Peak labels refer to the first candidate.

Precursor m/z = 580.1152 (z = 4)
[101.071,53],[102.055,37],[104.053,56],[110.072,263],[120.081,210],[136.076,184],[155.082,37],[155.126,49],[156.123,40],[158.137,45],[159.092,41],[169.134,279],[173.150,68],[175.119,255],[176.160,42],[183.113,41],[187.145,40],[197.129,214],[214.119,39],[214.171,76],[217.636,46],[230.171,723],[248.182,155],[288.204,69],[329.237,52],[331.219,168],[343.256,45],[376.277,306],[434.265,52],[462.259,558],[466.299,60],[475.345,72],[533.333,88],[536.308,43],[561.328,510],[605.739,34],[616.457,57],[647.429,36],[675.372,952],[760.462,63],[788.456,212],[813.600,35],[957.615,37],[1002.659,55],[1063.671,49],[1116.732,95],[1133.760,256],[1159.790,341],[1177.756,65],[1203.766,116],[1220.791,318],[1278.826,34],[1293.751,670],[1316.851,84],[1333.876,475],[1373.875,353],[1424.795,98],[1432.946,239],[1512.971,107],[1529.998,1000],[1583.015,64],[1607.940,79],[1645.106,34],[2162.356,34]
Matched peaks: y1 = 175.119, y5 = 1133.760, y6 = 1220.791, y7 = 1333.876, y8 = 1432.946, y9 = 1529.998, b1 = 331.219, b2 = 462.259, b3 = 561.328, b4 = 675.372, b5 = 788.456, y5-NH3 = 1116.732, y6-NH3 = 1203.766, y7-NH3 = 1316.851, y9-NH3 = 1512.971, a2 = 434.265, a3 = 533.333, a5 = 760.462, internal PV-CO = 169.134, internal PV = 197.129, internal VN = 214.119, immonium M = 104.053, immonium F = 120.081, intact tag = 230.171
Peptide: [+229.1629]-TMVNLPVISPFK[+229.1629]K[+229.1629]R
Conf.: 0.99
Next best: none
Monoisotopic mass: 2316.4324 Da | Mass error: -0.3 ppm | Explained intensity: 64% | Cleavages seen: 10 of 13 | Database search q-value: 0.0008 | Protein match: Inositol-trisphosphate 3-kinase A (ITPKA, P23677)

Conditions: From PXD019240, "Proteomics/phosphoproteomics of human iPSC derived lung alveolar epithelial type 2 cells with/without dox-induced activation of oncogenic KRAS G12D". The sample was taken from Homo sapiens. Conditions of this sample: strain: iPSC line with NKX2-1 GFP and SFTPC tdTomato reporters; material: iPSC-derived alveolar epithelial type 2 cells; genotype: doxycycline-inducible KRAS G12D in AAVS1; extract: whole proteome; tmt mix: doxycycline vs vehicle. Enzymatic digestion was performed using trypsin. Instrument: Q Exactive HF-X. Fragments with a clear isotope pattern were recalculated as singly charged ions.